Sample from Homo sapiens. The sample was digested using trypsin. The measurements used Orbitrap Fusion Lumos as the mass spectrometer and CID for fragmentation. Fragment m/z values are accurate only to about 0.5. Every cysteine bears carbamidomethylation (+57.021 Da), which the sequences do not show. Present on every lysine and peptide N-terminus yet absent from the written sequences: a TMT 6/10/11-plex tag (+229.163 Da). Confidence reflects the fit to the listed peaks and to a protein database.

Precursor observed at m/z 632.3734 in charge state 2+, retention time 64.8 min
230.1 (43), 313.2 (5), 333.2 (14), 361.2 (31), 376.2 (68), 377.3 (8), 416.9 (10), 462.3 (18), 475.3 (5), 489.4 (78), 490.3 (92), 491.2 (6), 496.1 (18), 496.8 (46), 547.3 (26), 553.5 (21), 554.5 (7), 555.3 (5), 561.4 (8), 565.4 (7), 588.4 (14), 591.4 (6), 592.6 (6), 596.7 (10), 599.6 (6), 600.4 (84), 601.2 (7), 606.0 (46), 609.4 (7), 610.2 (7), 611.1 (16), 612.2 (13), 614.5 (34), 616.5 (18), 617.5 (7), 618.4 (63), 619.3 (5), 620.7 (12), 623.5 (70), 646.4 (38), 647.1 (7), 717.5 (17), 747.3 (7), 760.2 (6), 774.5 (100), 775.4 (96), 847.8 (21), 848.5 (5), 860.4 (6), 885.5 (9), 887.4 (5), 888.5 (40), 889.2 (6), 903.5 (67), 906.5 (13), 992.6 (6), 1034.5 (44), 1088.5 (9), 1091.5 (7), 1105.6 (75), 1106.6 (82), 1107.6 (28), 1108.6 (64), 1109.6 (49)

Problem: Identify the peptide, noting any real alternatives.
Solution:
1. MEGVELK - 0.99

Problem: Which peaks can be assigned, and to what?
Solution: y1 +K = 376.2; y2 +L = 489.4; y3 +E = 618.4; y4 +V = 717.5; y5 +G = 774.5; y6 +E = 903.5; b1 +M = 361.2; b2 +E = 490.3; b3 +G = 547.3; b4 +V = 646.4; b6 +EL = 888.5; y6-H2O = 885.5; a1 = 333.2; a2 = 462.3; a5 = 747.3; a6 = 860.4; prec-H2O++ = 623.5; y1 M+1 = 377.3; b2 M+1 = 491.2; y3 M+1 = 619.3

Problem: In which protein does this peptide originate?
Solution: BCL2/adenovirus E1B 19 kDa protein-interacting protein 2 (BNIP2, Q12982), residues 1 to 7.

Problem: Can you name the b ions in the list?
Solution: b1, b2, b3, b4 and b6.

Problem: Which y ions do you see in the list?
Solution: y1, y2, y3, y4, y5 and y6.